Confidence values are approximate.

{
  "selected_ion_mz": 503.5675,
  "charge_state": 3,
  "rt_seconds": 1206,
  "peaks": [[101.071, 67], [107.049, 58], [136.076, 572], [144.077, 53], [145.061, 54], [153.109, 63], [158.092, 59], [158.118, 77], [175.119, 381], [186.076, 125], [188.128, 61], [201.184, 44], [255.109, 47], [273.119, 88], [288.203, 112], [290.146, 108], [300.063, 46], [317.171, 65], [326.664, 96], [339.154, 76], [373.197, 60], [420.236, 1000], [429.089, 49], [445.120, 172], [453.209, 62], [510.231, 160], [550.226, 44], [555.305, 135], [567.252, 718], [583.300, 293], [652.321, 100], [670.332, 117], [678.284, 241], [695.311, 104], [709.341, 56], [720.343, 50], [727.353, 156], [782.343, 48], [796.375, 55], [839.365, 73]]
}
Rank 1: (+304.21)-DYSGSQGGYDR
Assignment confidence: 99%
Modified residues: an iTRAQ 8-plex tag on the N-terminus; Chemical formula: C56[13C]7H93N18[15N]O24; Calculated monoisotopic mass: 1507.6846 Da; Precursor mass error: -2.6 ppm; Cleavages seen: 10 of 10; Order not fixed by the main ion series: none
Explained peaks: 101.07 [immonium Q], 136.08 [immonium Y], 145.06 [internal SG], 158.09 [y1-NH3], 175.12 [y1], 273.12 [y2-NH3], 290.15 [y2], 339.15 [y6-H2O(2+)], 420.24 [b1], 453.21 [y3], 510.23 [y4], 550.23 [y5-NH3], 555.31 [a2], 567.25 [y5], 583.30 [b2], 652.32 [b3-H2O], 670.33 [b3], 678.28 [y6-NH3], 695.31 [y6], 709.34 [b4-H2O], 727.35 [b4], 782.34 [y7], 796.38 [b5-H2O], 839.37 [y8]

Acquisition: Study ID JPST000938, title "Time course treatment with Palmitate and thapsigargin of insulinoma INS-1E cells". The origin of the sample is Rattus rattus. Cleavage enzyme: trypsin. Instrument: LTQ Orbitrap Velos (fragmentation by HCD).